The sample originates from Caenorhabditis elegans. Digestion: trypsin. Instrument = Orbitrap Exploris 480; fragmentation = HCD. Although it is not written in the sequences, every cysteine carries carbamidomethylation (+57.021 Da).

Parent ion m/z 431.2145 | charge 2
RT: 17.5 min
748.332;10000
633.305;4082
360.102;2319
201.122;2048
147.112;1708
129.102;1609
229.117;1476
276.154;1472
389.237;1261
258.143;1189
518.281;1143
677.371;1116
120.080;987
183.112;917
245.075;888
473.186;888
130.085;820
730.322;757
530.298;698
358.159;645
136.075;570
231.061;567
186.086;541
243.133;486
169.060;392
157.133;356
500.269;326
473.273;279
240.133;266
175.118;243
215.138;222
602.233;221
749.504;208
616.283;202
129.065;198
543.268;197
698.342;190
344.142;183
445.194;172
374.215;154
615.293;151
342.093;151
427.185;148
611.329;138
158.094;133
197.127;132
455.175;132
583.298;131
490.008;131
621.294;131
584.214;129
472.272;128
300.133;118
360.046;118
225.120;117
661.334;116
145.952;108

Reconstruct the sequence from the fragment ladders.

The precursor at m/z 431.2145, charge 2+, has a neutral mass of 860.414 Da.

In the y series, reading runs from the C-terminus and begins at water plus a proton (19.018):
y1 147.112: +128.094 = K
y2 276.154: +129.042 = E
y3 389.237: +113.083 = L/I
y4 518.281: +129.044 = E
y5 633.305: +115.024 = D
y6 748.332: +115.027 = D
Last y ion to MH+: 113.09 = L/I

Reading the b ions from the N-terminus, with a proton (1.007) as the start:
b2 229.117: +228.110 = a gap that may be D + L/I, or E + V, or M + P (this step gives no order)
b3 344.142: +115.025 = D
b4 473.186: +129.044 = E
Gap from the last b ion to MH+ - H2O: 370.23 = a gap of unknown composition

The peptide LDDELEK is the match, with a theoretical mass of 860.413 Da. The ladders do not distinguish L from I.

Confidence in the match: very strong, 98%
Marked peaks: y1-H2O (129.10); y1-NH3 (130.09); y1 (147.11); a2 (201.12); int EL-CO (215.14); int EL-H2O (225.12); b2 (229.12); int DD (231.06); int EL (243.13); int DE (245.08); y2-H2O (258.14); y2 (276.15); int DDE-H2O (342.09); b3 (344.14); int DEL (358.16); int DDE (360.10); y3 (389.24); a4 (445.19); b4-H2O (455.18); b4 (473.19); y4-H2O (500.27); y4 (518.28); y5-H2O (615.29); y5-NH3 (616.28); y5 (633.31); y6-H2O (730.32); y6 (748.33)